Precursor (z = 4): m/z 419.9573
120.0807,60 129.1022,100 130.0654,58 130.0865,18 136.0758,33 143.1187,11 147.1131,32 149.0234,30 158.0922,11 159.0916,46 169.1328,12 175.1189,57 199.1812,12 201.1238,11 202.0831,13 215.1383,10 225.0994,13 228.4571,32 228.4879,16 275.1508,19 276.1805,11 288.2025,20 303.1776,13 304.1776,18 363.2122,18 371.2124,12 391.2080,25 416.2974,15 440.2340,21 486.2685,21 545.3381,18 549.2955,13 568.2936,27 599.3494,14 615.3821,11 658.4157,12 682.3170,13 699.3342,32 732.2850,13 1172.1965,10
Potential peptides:
1. RFSWSSNLMQHQR - confident, 99%
Chemical formula: C72H109N25O20S
Monoisotopic mass: 1675.8001 Da
Share of listed intensity explained: 36%
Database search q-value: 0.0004
From protein: Zinc finger protein 787 (ZNF787, Q6DD87)
Residues: 130-142
Precursor neutral mass: 1675.800 Da
Order not fixed by the main ion series: R1-F2, W4-L8
Peak annotations: 120.0807 = F immonium, 158.0922 = y(1)-NH3, 159.0916 = W immonium, 175.1189 = y(1), 276.1805 = a(2), 303.1776 = y(2), 304.1776 = b(2), 363.2122 = a(3), 391.2080 = b(3), 440.2340 = y(3), 568.2936 = y(4), 699.3342 = y(5)

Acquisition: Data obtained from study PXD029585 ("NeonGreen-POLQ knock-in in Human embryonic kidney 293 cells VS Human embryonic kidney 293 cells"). Derived from Homo sapiens. Digestion protease: trypsin. Spectra were acquired by HCD fragmentation; the instrument was Orbitrap Exploris 480.